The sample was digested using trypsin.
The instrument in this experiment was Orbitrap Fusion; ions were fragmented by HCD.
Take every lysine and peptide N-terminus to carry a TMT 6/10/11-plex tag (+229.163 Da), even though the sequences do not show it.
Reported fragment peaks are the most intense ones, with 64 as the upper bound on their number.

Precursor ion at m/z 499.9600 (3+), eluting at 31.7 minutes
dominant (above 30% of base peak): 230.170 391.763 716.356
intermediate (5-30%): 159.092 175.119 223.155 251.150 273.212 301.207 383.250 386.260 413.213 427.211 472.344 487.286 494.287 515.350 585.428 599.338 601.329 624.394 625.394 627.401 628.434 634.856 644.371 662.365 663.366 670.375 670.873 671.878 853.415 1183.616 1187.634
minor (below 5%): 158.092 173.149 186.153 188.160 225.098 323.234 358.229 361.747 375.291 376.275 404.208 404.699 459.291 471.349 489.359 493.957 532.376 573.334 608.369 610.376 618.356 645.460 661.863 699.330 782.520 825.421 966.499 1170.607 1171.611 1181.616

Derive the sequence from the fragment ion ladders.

The precursor ion (m/z 499.9600, charge 3+) has a neutral mass of 1496.858 Da.

From a start of water plus a proton (19.018), the y ions read from the C-terminal end:
y1 175.119: +156.101 = R
y2 532.376: +357.257 = K(+229.16)
y3 645.460: +113.084 = L/I
y4 782.520: +137.060 = H
Subtract the last y ion from the whole peptide (MH+): 715.35 = an unread stretch

b-ion ladder, read starting at the N-terminus, from a single proton (1.007):
b1 301.207: +300.200 = A with the terminal +229.16
b2 487.286: +186.079 = W
b3 601.329: +114.043 = N
b4 716.356: +115.027 = D
b5 853.415: +137.059 = H
b6 966.499: +113.084 = L/I
What remains between the final b ion and the whole peptide (MH+, less water)? 513.36 = a gap, perhaps K(+229.16) + R

For the matched peptide, AWNDHLKR, the calculated mass is 1496.862 Da. These steps cannot tell L from I.

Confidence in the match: 99%
Explained peaks: {"158.092": "y1-17", "159.092": "immonium W", "175.119": "y1", "223.155": "int(HL-28)", "230.170": "whole tag", "251.150": "int(HL)", "273.212": "a1", "301.207": "b1", "323.234": "y3(2+)", "383.250": "y4-17(2+)", "391.763": "y4(2+)", "427.211": "b5(2+)", "459.291": "a2", "471.349": "int(LK)", "487.286": "b2", "493.957": "precursor-18(3+)", "494.287": "precursor-17(3+)", "515.350": "y2-17", "532.376": "y2", "573.334": "a3", "599.338": "y7(2+)", "601.329": "b3", "628.434": "y3-17", "645.460": "y3", "699.330": "b4-17", "716.356": "b4", "782.520": "y4", "825.421": "a5", "853.415": "b5", "966.499": "b6"}